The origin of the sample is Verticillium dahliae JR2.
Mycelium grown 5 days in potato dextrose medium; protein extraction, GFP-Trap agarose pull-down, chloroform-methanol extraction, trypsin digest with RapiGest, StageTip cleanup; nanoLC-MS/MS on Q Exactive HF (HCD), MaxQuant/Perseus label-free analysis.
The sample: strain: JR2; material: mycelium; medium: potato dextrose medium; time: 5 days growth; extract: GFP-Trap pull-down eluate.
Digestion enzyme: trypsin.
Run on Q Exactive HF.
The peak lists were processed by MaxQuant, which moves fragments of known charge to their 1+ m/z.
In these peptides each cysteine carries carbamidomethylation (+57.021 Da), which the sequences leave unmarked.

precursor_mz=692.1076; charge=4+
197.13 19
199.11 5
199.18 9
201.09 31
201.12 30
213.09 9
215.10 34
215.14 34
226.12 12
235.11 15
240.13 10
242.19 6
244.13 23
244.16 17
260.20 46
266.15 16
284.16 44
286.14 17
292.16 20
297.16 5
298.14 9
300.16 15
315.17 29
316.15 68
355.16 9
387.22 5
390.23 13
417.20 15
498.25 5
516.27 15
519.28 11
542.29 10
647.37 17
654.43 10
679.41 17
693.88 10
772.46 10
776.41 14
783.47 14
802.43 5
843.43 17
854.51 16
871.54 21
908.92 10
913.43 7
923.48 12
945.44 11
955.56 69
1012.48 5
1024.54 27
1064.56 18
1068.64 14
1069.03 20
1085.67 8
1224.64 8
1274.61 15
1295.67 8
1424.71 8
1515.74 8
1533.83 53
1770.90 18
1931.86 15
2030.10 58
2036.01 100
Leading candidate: ITSLDVTPAGEEKEATVTFEKETAAK (99%)
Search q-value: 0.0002 | Order not fixed by the main ion series: I1-T2, S3-V6, P8-K13, T16-V17, T23-A24, A25-K26
What each peak is:
* 197.13 = b2-H2O
* 201.12 = y2-NH3
* 215.14 = b2
* 226.12 = internal PAG
* 284.16 = b3-H2O
* 298.14 = internal SLD-H2O
* 316.15 = internal SLD
* 355.16 = internal PAGE
* 390.23 = y4
* 417.20 = internal TSLD
* 519.28 = y5
* 647.37 = y6
* 776.41 = y7
* 923.48 = y8
* 1024.54 = y9
* 1069.03 = y20^2+
* 1224.64 = y11
* 1274.61 = b24^2+
* 1295.67 = y12
* 1424.71 = y13
* 2036.01 = y19